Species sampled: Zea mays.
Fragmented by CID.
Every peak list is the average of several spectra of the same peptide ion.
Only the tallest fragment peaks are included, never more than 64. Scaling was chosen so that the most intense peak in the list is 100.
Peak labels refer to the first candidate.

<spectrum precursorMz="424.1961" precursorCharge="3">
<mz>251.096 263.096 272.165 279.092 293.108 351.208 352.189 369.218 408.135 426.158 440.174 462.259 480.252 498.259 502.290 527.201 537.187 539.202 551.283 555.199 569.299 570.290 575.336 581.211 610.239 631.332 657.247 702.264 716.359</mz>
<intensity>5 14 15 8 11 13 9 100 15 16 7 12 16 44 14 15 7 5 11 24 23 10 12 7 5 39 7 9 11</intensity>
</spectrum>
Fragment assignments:
y3 369.22
y4 498.26
b4 555.20
y5 569.30
b3 426.16
y4-H2O 480.25
a4 527.20
internal DYE 408.14
y2 272.17
b2 263.10
y3-H2O 351.21
y6 716.36
internal YE 293.11
y5-H2O 551.28
b5 702.26
y3-NH3 352.19
internal DY 279.09
b4-H2O 537.19
internal YEF 440.17
internal DY-CO 251.10
Proposed sequence: FDYEFAEPPR
Confidence: high, 99%
PTMs: none; Explained intensity: 77%; Organism: Zea mays; Residues the ladder does not order: F1-D2, P9-R10